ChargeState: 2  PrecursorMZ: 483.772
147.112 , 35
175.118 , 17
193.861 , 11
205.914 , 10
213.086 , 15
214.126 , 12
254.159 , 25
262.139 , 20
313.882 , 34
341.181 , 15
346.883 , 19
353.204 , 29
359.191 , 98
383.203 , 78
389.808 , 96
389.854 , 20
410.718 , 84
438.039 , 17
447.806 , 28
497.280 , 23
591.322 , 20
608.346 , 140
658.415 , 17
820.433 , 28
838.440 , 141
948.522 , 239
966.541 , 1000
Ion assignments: 147.112 = y(1) +K; 262.139 = y(2) +D; 359.191 = y(3) +P; 254.159 = b(2) +RP; 383.203 = b(3) +E; 608.346 = b(5) +PK; 353.204 = b(6)^2 +P; 820.433 = b(7) +D; 410.718 = b(7)^2; 341.181 = y(3)-H2O; 591.322 = b(5)-NH3
Interpretation: RPEPKPDK - almost certain
Monoisotopic mass: 965.5294 Da
Explained intensity: 25%
Cleavages seen: 5 of 7
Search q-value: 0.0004
Species: Homo sapiens
Precursor neutral mass: 965.529 Da
Residues whose order the peaks leave open: R1-P2, P4-K5

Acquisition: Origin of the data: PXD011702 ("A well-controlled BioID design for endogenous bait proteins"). Species of origin: Homo sapiens. Experimental condition: strain: HCT116; material: cells; treatment: doxorubicin and biotin; dose: doxorubicin 1 µM; biotin 50 µM; time: 24 h; medium: McCoy's 5A with dialyzed FBS; extract: streptavidin enrichment of biotinylated proteins. The peptides result from digestion with trypsin. These spectra were measured on Q Exactive. Fragments with a clear isotope pattern were recalculated as singly charged ions.